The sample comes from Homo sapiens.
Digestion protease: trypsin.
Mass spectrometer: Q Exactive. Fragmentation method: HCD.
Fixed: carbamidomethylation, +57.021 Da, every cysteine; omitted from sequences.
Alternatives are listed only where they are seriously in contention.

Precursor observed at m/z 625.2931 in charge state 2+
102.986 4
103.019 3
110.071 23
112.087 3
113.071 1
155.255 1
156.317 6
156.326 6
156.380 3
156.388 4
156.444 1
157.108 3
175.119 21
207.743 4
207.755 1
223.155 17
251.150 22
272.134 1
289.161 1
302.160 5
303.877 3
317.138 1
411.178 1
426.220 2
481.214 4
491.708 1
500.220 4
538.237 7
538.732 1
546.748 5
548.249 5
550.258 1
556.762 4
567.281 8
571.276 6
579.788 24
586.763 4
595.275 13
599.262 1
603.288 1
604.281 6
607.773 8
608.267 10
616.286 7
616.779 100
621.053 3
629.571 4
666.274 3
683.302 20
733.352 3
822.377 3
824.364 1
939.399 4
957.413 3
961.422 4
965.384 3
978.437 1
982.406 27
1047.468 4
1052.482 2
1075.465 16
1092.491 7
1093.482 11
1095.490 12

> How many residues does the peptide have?
Its length is 9 residues.

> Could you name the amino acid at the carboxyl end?
R, that is, arginine.

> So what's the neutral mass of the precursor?
In daltons, 1248.572, from (m/z − 1.00728) × 2.

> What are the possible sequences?
HLCRPCHNR
P(correct): 99%
Alternatives: none

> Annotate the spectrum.
616.779 -> precursor-NH3 2+, 982.406 -> y7-NH3, 110.071 -> immonium H, 251.150 -> b2, 175.119 -> y1, 683.302 -> y5, 223.155 -> a2, 1075.465 -> b8, 1095.490 -> y8-NH3, 567.281 -> b4, 616.286 -> precursor-H2O 2+, 538.237 -> b8 2+, 548.249 -> y8-NH3 2+, 961.422 -> b7, 500.220 -> y7 2+, 481.214 -> b7 2+, 556.762 -> y8 2+, 1047.468 -> a8, 822.377 -> y6-NH3, 112.087 -> immonium R-NH3, 666.274 -> y5-NH3, 157.108 -> y1-H2O, 426.220 -> y3, 289.161 -> y2, 491.708 -> y7-NH3 2+, 272.134 -> y2-NH3, 411.178 -> b3, 550.258 -> b4-NH3, 317.138 -> int(CR), 824.364 -> b6

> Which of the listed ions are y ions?
y1, y2, y3, y5, y7 and y8.

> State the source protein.
LIM and senescent cell antigen-like-containing domain protein 1 (LIMS1, P48059), residues 116 to 124 (other genes whose proteins hold it: 2).

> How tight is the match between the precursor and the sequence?
0.0 ppm, based on a calculated m/z of 625.2931.

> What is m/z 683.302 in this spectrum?
That's y5 at m/z 683.302, in other words the last 5 residues (PCHNR), charge 1+.